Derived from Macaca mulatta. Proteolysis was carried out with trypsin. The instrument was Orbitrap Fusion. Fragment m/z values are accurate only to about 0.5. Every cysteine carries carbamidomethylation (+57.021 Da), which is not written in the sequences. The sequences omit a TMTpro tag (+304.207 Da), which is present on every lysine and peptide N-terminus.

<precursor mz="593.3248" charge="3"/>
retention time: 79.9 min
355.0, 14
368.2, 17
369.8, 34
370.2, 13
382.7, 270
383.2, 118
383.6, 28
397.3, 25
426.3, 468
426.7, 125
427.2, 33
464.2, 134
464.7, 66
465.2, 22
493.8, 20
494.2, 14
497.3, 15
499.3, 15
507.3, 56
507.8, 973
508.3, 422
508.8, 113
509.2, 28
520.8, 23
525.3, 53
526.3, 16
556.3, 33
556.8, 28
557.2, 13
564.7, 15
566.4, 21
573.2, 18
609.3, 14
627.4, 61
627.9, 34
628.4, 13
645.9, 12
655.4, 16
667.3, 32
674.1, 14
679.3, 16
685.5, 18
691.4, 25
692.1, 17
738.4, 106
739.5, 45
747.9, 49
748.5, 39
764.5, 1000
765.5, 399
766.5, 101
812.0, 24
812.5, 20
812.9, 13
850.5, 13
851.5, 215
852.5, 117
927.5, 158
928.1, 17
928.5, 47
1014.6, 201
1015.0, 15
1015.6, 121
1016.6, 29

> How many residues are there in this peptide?
Residue count: 13.

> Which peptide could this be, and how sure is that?
1. SAQFLYPAAQLQH (99%)

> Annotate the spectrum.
{"382.7": "y7++", "397.3": "y3", "426.3": "b5++", "464.2": "y8++", "507.3": "y4-H2O", "507.8": "b6++", "520.8": "y9++", "525.3": "y4", "526.3": "y4 isotope", "556.3": "b7++", "627.4": "b9++", "667.3": "y6", "691.4": "b10++", "738.4": "b4", "739.5": "b4 isotope", "747.9": "b11++", "764.5": "y7", "765.5": "y7 isotope", "812.0": "b12++", "851.5": "b5", "852.5": "b5 isotope", "927.5": "y8", "1014.6": "b6"}

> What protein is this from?
Alpha-mannosidase 2C1 (MAN2C1, I0FGW0), residues 554 to 566.

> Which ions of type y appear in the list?
y3, y4, y6, y7, y8 and y9.

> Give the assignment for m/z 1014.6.
The signal at m/z 1014.6 corresponds to b6, namely the first 6 residues (SAQFLY), charge 1+.

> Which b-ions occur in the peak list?
b4, b5, b6, b7, b9, b10, b11 and b12.